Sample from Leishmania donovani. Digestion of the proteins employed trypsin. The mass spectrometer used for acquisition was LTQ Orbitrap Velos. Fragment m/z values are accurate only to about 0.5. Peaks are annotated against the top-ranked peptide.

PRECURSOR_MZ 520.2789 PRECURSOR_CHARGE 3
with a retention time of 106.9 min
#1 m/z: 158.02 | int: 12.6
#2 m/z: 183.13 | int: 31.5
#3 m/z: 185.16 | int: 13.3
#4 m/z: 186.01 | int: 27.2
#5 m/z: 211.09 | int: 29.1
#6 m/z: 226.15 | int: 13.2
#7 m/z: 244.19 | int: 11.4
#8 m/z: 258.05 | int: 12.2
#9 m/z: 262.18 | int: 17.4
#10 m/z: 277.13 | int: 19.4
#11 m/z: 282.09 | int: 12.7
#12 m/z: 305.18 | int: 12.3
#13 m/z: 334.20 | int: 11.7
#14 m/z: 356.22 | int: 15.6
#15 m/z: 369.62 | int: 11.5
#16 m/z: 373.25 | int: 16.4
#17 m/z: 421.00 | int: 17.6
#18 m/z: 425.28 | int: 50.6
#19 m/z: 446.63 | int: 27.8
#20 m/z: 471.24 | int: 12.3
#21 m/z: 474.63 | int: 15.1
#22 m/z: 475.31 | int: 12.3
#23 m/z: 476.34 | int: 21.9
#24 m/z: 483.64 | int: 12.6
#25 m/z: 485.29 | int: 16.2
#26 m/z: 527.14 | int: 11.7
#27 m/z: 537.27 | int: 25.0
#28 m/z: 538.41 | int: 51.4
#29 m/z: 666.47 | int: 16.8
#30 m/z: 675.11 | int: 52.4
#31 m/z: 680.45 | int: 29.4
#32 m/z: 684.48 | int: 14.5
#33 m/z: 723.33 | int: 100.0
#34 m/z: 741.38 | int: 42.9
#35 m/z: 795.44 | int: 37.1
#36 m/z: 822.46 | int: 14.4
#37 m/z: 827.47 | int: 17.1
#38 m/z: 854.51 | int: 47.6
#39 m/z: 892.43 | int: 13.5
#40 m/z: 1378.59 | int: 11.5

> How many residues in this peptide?
15 amino acid residues.

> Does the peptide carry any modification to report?
Modifications to report: none.

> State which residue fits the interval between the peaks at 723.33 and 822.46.
Delta = 99.13; match: valine (V) (residue mass 99.07).

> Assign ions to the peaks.
262.18 = y2 +SR | 425.28 = y3 +Y | 538.41 = y4 +L | 666.47 = y5 +Q | 723.33 = y6 +G | 822.46 = y7 +V | 675.11 = y13(2+) | 211.09 = b2 +LP | 282.09 = b3 +A | 680.45 = b7 | 369.62 = b8(2+) +G | 158.02 = y1-17 | 244.19 = y2-18 | 183.13 = a2

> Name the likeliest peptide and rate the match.
LPAGGFHGVGQLYSR - 99%

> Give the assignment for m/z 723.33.
At m/z 723.33 the ion is y6, which denotes the last 6 residues (GQLYSR), charge 1+.

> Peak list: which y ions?
y2, y3, y4, y5, y6, y7 and y13.